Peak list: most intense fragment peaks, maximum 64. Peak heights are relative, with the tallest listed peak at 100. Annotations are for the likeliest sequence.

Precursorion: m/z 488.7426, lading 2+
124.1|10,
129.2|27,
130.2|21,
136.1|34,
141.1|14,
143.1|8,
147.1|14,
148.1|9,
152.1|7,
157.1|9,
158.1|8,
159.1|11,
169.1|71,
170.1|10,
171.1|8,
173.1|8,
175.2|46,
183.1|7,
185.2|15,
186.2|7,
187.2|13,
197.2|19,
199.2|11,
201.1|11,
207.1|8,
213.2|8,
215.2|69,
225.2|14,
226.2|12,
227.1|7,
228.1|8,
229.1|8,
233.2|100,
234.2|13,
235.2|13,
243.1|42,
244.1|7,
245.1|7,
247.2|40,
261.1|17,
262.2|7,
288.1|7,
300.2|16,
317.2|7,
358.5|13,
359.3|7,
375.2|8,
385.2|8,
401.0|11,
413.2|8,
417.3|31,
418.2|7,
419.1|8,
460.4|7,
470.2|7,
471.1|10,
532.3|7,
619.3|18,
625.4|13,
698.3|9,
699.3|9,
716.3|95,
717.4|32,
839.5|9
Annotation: 157.1 is y1-H2O, 175.2 is y1, 233.2 is a2, 243.1 is b2-H2O, 261.1 is b2, 417.3 is y3, 418.2 is y3 M+1, 619.3 is y5, 699.3 is y6-NH3, 716.3 is y6, 717.4 is y6 M+1
Likeliest peptide: M[+15.9949]IPSDLER - 99%
Modified residues: oxidation on M1
Molecular formula: C40H69N11O15S
Calculated monoisotopic mass: 975.4695 Da
Protein match: Glutamate decarboxylase 2 (Gad2, P48320)
Residues: 310-317
Organism: Mus musculus
Precursor neutral mass: 975.471 Da

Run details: The sample analysed here came from Mus musculus. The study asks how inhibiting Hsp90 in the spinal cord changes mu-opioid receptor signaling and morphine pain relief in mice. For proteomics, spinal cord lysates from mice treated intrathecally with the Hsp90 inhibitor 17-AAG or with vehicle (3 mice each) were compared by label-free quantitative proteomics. Recorded for this sample: material: spinal cord lysate; extract: SDS-PAGE gel slice, in-gel trypsin digest. Data were collected on Orbitrap Fusion Lumos. Expect fragment mass errors of up to 0.5 m/z.